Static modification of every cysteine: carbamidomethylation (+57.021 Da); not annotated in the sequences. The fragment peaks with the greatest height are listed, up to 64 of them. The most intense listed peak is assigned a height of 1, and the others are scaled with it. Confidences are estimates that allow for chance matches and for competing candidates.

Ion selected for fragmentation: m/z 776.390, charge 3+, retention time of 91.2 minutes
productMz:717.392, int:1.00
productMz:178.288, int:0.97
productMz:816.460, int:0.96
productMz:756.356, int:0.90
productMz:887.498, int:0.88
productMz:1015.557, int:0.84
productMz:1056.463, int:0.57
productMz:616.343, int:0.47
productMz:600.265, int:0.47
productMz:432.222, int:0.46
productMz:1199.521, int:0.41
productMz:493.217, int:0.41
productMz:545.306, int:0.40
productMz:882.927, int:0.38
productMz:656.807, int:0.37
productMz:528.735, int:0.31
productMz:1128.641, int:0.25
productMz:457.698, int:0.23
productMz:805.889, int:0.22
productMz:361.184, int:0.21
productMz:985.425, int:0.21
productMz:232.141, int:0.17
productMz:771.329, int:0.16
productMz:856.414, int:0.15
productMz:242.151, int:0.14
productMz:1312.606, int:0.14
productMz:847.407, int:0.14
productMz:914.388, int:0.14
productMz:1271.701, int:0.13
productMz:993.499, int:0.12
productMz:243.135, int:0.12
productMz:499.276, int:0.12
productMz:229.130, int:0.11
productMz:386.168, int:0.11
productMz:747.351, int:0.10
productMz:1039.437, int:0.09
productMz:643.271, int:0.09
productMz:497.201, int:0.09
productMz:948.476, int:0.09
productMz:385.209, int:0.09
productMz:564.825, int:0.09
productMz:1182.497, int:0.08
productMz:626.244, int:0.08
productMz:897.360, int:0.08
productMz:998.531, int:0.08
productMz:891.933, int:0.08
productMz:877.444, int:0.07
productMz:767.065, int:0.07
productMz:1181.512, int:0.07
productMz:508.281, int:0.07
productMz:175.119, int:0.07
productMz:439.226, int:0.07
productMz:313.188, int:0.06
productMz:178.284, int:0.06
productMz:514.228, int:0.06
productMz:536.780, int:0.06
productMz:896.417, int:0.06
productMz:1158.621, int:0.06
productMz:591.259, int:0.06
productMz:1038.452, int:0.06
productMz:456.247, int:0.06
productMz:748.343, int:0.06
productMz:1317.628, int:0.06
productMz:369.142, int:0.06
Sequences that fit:
#1 QEQQEQE(+14.02)AAE(+14.02)LQAVTAIAEGR: highly likely, 90%
Modifications: methylation on E7 and methylation on E10
Elemental formula: C96H159N29O38
Bonds covered: 18 of 20
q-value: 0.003
Source protein: DNA-directed RNA polymerase subunit omega (rpoZ, P0A802)
Precursor neutral mass: 2326.148 Da
Order taken from the database: Q1-Q3
Fragment ions: 717.392 -> y7, 816.460 -> y8, 887.498 -> y9, 1015.557 -> y10, 1056.463 -> b9, 616.343 -> y6, 432.222 -> y4, 1199.521 -> b10, 545.306 -> y5, 1128.641 -> y11, 361.184 -> y3, 985.425 -> b8, 232.141 -> y2, 771.329 -> b6, 242.151 -> int LQ, 1312.606 -> b11, 914.388 -> b7, 1271.701 -> y12, 499.276 -> y10-H2O 2+, 386.168 -> b3, 1039.437 -> b9-NH3, 643.271 -> b5, 497.201 -> b4-NH3, 385.209 -> int E(+14.02)LQ, 564.825 -> y11 2+, 1182.497 -> b10-NH3, 626.244 -> b5-NH3, 897.360 -> b7-NH3, 998.531 -> y10-NH3, 1181.512 -> b10-H2O, 508.281 -> y10 2+, 175.119 -> y1, 313.188 -> int LQA, 514.228 -> b4, 1038.452 -> b9-H2O, 456.247 -> int AE(+14.02)LQ, 369.142 -> b3-NH3

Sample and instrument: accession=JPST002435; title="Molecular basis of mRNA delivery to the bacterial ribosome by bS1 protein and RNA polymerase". The sample material stems from Escherichia coli. Recorded for this sample: fraction: peptide SEC fraction 8. Cleavage enzyme: trypsin. Instrument: Orbitrap Fusion Lumos; fragmentation: HCD.